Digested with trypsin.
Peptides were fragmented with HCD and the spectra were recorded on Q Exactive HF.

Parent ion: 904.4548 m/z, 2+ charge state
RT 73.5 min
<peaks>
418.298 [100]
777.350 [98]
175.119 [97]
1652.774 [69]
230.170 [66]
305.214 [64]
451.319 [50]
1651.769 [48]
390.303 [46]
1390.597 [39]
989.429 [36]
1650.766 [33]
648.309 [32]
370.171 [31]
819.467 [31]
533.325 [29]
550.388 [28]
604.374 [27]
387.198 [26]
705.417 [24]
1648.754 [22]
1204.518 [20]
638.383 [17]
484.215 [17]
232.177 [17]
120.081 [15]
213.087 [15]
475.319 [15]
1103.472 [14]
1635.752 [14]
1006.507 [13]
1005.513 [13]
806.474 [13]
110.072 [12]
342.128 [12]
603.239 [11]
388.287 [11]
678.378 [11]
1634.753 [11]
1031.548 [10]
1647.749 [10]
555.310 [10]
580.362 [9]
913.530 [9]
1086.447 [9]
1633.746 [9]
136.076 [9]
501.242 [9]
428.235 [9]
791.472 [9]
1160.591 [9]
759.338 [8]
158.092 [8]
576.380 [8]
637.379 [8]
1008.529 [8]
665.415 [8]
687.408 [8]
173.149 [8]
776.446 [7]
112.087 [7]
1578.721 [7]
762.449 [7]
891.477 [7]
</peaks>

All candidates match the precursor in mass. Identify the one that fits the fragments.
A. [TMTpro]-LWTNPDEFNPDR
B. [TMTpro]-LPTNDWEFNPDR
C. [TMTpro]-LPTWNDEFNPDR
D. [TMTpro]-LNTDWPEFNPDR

A, [TMTpro]-LWTNPDEFNPDR.

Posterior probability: 0.99
Annotation: y1 +R = 175.12, y3 +PD = 387.20, y4 +N = 501.24, y5 +F = 648.31, y6 +E = 777.35, y8 +PD = 989.43, y9 +N = 1103.47, y10 +T = 1204.52, y11 +W = 1390.60, b1 +[TMTpro]-L = 418.30, b2 +W = 604.37, b3 +T = 705.42, b4 +N = 819.47, b6 +PD = 1031.55, b7 +E = 1160.59, y1-NH3 = 158.09, y3-NH3 = 370.17, y4-NH3 = 484.22, y6-H2O = 759.34, y9-NH3 = 1086.45, b3-H2O = 687.41, a1 = 390.30, a2 = 576.38, a4 = 791.47, int(PD) = 213.09, int(PDE) = 342.13, int(PDEFN) = 603.24, R-NH3 immonium = 112.09, F immonium = 120.08, whole tag = 305.21